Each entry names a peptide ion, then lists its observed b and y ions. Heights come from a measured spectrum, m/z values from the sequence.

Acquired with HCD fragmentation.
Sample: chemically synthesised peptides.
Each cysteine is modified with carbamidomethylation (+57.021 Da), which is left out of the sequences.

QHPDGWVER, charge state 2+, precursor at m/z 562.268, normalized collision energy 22
175.119 4 y1
266.125 38 b2
304.162 1 y2
363.178 1 b3
403.230 2 y3
429.709 8 y7^2
498.238 8 y8^2
589.309 1 y4
646.331 9 y5
761.358 2 y6
858.410 100 y7
949.416 1 b8

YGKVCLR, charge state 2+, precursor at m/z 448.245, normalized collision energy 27
175.119 10 y1
221.092 9 b2
288.203 4 y2
338.202 61 y5^2
349.187 11 b3
366.713 87 y6^2
547.302 100 y4
608.286 2 b5
675.397 21 y5
721.370 2 b6
732.419 49 y6

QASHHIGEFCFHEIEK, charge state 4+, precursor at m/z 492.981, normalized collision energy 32
147.113 82 y1
200.103 4 b2
276.155 32 y2
281.130 3 b5^2
328.174 21 y5^2
389.239 30 y3
401.708 8 y6^2
481.724 29 y7^2
504.238 19 b9^2
515.910 33 y12^3
518.282 58 y4
555.258 60 y8^2
561.253 19 b5
561.596 18 y13^3
565.256 4 b14^3
590.607 11 y14^3
608.270 13 b15^3
614.286 10 y15^3
619.779 11 y9^2
648.290 100 y10^2
655.341 72 y5
704.832 35 y11^2
773.361 24 y12^2
802.409 39 y6
962.440 35 y7
1109.508 18 y8
1295.573 10 y10

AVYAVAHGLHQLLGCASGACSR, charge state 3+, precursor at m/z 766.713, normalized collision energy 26
171.113 13 b2
175.119 4 y1
334.176 23 b3
405.213 20 b4
504.282 6 b5
510.275 13 b10^2
550.240 13 y5
574.304 88 b11^2
575.319 6 b6
630.846 77 b12^2
637.272 35 y6
640.298 6 y12^2
687.388 59 b13^2
708.309 22 y7
708.827 13 y13^2
712.378 11 b7
715.899 15 b14^2
793.880 21 y15^2
795.914 6 b15^2
831.433 17 b16^2
862.409 37 y16^2
868.340 22 y8
874.949 12 b17^2
897.928 59 y17^2
925.361 100 y9
938.978 4 b19^2
947.462 41 y18^2
982.981 26 y19^2
1019.542 15 b10
1038.446 42 y10
1064.512 41 y20^2
1151.530 19 y11
1279.588 5 y12